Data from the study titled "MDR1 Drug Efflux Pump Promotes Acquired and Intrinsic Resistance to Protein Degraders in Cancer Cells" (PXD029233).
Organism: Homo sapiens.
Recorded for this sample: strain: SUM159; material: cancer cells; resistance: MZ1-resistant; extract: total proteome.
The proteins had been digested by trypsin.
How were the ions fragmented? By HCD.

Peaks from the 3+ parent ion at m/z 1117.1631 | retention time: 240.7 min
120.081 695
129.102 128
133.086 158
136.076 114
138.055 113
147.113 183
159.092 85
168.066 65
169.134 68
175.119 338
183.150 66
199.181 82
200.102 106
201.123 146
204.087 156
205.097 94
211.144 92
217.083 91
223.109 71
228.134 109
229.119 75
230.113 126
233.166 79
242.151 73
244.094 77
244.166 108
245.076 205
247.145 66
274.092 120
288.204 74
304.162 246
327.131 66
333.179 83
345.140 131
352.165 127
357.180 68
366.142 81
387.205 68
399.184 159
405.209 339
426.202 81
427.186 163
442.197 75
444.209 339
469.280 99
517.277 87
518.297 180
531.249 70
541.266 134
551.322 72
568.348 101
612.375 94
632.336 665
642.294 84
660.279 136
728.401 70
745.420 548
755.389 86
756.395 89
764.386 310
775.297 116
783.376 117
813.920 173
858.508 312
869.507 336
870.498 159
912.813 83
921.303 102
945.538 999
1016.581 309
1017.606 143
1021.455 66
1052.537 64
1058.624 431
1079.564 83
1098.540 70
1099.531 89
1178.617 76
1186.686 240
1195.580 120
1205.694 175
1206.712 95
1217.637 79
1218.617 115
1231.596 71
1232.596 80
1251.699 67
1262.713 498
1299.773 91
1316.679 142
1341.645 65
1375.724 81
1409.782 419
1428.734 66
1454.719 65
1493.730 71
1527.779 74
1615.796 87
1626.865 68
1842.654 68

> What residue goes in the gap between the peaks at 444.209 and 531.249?
A residue mass of 87.032, that of serine (S), matches the observed gap of 87.040.

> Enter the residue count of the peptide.
Peptide length = 29 residues.

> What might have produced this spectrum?
QTDVSEDSNDDM[Oxidation]DEDEVFGFISLLNLTER (near certain)

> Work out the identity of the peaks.
  120.081 F immonium
  175.119 y1
  201.123 int(IS)
  205.097 int(FG)
  217.083 int(TD)
  228.134 int(LN)
  229.119 int(EV)
  230.113 b2
  245.076 int(ED)
  247.145 int(VF)
  304.162 y2
  327.131 b3-H2O
  345.140 b3
  352.165 int(FGF)
  387.205 y3-H2O
  405.209 y3
  426.202 b4-H2O
  427.186 b4-NH3
  444.209 b4
  518.297 y4
  531.249 b5
  632.336 y5
  660.279 b6
  728.401 y6-NH3
  745.420 y6
  858.508 y7
  945.538 y8
  1058.624 y9
  1205.694 y10
  1262.713 y11
  1409.782 y12